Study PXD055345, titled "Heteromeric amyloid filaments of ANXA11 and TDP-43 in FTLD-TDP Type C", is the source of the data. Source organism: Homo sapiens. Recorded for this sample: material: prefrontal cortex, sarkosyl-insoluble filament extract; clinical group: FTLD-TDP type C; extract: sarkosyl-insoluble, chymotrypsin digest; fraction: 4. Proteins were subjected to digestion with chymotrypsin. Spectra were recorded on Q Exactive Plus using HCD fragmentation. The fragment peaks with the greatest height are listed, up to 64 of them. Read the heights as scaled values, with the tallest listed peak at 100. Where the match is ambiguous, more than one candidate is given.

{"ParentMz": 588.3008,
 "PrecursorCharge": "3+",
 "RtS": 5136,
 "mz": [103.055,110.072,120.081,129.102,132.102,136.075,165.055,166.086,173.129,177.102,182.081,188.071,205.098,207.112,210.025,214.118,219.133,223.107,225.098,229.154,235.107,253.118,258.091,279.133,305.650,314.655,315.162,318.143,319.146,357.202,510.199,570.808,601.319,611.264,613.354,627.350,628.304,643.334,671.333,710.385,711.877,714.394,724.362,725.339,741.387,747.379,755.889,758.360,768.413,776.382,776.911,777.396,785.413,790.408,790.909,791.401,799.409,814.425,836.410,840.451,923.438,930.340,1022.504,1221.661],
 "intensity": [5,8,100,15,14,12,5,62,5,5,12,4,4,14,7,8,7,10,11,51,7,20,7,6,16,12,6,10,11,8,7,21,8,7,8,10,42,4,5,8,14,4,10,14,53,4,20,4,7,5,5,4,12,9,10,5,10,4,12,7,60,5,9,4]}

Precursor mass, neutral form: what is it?
Neutral mass: 1761.881 Da; formula: (m/z − 1.00728) × 3.

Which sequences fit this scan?
QLRDDIVSGRLPC[+57.0215]SF
Match confidence: 99%

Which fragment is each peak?
immonium F 120.081, y1 166.086, y8 923.438, b6 741.387, b5 628.304, b10²⁺ 570.808, y2 253.118, b13²⁺ 755.889, b5-H2O²⁺ 305.650, b5²⁺ 314.655, y7 836.410, b14²⁺ 799.409, b11²⁺ 627.350, b14-H2O²⁺ isotope 790.909, b6-NH3 724.362, y9 1022.504, b14-H2O²⁺ 790.408, internal PC[+57.0215] 258.091, y4 510.199, y2-H2O 235.107, b7 840.451, b13-NH3²⁺ 747.379

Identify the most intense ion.
m/z 120.081, ion immonium F, the immonium ion of phenylalanine.

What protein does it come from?
Band 4.1-like protein 3 (EPB41L3, Q9Y2J2), residues 208 to 222.

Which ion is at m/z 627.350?
The ion b11²⁺ accounts for m/z 627.350: the first 11 residues (QLRDDIVSGRL), charge 2+.